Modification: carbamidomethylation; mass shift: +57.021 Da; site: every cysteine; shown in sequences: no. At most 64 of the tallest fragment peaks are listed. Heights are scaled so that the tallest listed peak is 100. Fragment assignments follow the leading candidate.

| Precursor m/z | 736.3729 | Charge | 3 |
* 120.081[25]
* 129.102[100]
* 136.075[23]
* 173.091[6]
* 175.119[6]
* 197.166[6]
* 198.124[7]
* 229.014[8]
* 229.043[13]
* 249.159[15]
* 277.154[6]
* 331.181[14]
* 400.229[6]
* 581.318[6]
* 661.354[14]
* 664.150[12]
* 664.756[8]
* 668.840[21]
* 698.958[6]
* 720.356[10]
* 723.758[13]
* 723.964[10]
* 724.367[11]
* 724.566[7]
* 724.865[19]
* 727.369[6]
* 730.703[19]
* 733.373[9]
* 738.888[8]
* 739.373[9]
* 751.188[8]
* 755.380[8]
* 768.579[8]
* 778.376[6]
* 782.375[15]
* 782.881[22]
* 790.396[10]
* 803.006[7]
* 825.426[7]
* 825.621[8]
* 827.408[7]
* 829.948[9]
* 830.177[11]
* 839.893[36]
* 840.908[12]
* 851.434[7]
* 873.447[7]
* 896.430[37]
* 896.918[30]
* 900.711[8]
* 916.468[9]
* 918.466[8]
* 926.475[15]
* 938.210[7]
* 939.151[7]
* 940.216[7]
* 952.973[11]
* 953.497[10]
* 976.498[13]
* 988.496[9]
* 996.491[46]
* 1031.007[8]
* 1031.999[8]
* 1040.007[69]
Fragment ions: 175.119 y1 +R | 661.354 y5 | 331.181 y5²⁺ | 724.865 y12²⁺ | 782.375 y13²⁺ +D | 839.893 y14²⁺ +D | 896.430 y15²⁺ +L | 952.973 y16²⁺ +L | 996.491 y17²⁺ +S | 1040.007 y18²⁺ +S | 1031.007 y18-H2O²⁺ | 198.124 b2-H2O | 730.703 precursor-NH3³⁺ | 782.881 y13²⁺ 13C
Top hit: KSSLLDDLLTESEDMAQRR (prob. 0.99)
Mods: none
Calculated mass: 2206.0900 Da
Mass error: +3.1 ppm
Intensity explained: 35%
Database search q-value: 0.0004
Measured neutral mass: 2206.097 Da
Stretches of unproven order: L8-D14, M15-R18

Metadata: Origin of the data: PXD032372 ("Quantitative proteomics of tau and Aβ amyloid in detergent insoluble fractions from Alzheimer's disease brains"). Species of origin: Homo sapiens. 1% sarkosyl extraction of frontal cortex, 100,000g pellet, trypsin or Lys-N digestion, stable isotope labelled standards, label-free LC-MS/MS on Orbitrap. Conditions of this sample: material: frontal cortex; clinical group: Alzheimer's disease. The protein sample was treated with Lys-N for digestion. The instrument in this experiment was Orbitrap Eclipse; ions were fragmented by HCD.